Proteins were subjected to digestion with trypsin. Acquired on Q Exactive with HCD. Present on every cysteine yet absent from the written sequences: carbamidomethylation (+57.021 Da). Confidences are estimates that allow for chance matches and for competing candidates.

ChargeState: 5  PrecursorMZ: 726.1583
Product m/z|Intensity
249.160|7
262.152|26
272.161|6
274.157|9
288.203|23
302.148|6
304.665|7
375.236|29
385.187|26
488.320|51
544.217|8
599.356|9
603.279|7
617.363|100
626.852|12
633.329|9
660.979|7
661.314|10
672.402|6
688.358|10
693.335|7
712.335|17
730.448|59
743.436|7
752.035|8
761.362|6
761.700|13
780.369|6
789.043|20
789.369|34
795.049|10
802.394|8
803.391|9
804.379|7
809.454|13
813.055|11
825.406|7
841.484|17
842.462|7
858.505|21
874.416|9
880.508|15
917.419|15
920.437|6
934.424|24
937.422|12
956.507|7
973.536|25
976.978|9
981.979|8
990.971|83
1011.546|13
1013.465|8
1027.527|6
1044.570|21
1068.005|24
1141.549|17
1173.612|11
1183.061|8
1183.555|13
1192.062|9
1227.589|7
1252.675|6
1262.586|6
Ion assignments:
- 262.15: y2
- 375.24: y3
- 488.32: y4
- 617.36: y5
- 730.45: y6
- 858.51: y7
- 973.54: y8
- 1044.57: y9
- 1173.61: y10
- 544.22: b5
- 937.42: b8
- 934.42: b15 2+
- 990.97: b16 2+
- 660.98: b16 3+
- 693.34: b17 3+
- 1068.01: b18 2+
- 712.34: b18 3+
- 1141.55: b19 2+
- 761.36: b19 3+
- 1192.06: b20 2+
- 795.05: b20 3+
- 1227.59: b21 2+
- 599.36: y5-H2O
- 841.48: y7-NH3
- 956.51: y8-NH3
- 1183.06: b20-H2O 2+
- 1183.56: b20-NH3 2+
- 603.28: PGFTAE internal
- 661.31: b16 3+ isotope
- 761.70: b19 3+ isotope
Assignment: YAGHDFFVKCDERELLPGFTAEADQLELLSR, 99%
Molecular formula: C162H244N42O51S | Mass error: +1.1 ppm | Share of listed intensity explained: 65% | Bonds covered: 17 of 30 | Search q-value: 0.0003 | Precursor neutral mass: 3625.755 Da